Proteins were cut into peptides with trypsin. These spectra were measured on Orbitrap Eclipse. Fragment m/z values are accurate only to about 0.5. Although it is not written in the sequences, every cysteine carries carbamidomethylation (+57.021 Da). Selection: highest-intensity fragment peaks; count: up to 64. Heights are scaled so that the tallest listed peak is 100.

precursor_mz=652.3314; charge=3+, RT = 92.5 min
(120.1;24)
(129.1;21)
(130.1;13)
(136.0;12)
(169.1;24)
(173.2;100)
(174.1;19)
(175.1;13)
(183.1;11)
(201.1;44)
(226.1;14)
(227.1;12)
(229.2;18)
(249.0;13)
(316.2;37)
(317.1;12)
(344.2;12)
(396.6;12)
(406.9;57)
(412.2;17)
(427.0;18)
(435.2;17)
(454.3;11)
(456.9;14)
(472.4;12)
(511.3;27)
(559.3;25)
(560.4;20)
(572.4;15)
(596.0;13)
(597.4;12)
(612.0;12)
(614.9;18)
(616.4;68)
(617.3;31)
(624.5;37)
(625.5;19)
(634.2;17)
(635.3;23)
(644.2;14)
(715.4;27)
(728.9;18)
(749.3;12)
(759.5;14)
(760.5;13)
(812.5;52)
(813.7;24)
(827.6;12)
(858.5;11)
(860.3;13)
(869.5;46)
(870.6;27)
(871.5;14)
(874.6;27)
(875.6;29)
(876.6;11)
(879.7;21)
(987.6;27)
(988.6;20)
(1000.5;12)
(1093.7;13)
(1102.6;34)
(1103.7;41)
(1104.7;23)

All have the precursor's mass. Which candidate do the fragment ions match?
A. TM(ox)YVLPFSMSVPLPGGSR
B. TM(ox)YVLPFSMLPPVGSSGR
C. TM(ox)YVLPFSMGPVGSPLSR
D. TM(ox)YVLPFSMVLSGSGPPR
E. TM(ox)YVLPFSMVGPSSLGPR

Answer: C (TM(ox)YVLPFSMGPVGSPLSR). A count of matched b and y ions gives 8 for A, 8 for B, 14 for C, 8 for D and 9 for E.

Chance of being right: 99%
Assignments: 120.1 = immonium F, 136.0 = immonium Y, 406.9 = y8++, 412.2 = b3, 454.3 = y4-H2O, 472.4 = y4, 511.3 = b4, 559.3 = y5, 572.4 = b10++, 612.0 = b11-H2O++, 616.4 = y6, 617.3 = y6 iso1, 624.5 = b5, 625.5 = b5 iso1, 715.4 = y7, 812.5 = y8, 813.7 = y8 iso1, 869.5 = y9, 870.6 = y9 iso1, 1000.5 = y10